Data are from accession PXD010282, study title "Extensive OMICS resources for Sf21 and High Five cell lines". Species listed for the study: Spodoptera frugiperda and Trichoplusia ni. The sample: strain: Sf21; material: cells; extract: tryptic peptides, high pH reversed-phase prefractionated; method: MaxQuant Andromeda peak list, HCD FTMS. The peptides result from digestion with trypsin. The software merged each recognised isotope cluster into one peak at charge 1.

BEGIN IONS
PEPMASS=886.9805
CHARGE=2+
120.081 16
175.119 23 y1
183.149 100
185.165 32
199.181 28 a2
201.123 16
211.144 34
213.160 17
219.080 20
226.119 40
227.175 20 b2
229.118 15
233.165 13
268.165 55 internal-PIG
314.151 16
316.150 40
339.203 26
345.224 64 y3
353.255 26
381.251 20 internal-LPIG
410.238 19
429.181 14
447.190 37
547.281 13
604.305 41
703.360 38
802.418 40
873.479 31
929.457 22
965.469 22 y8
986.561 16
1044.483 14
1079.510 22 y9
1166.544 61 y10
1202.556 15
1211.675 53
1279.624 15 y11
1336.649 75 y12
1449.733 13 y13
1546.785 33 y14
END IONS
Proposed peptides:
#1 ILPIGLSNYVNEDGIR - very high
PTMs: none
Intensity explained: 37%
Bonds covered: 9 of 15
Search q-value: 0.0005
Observed mass: 1771.946 Da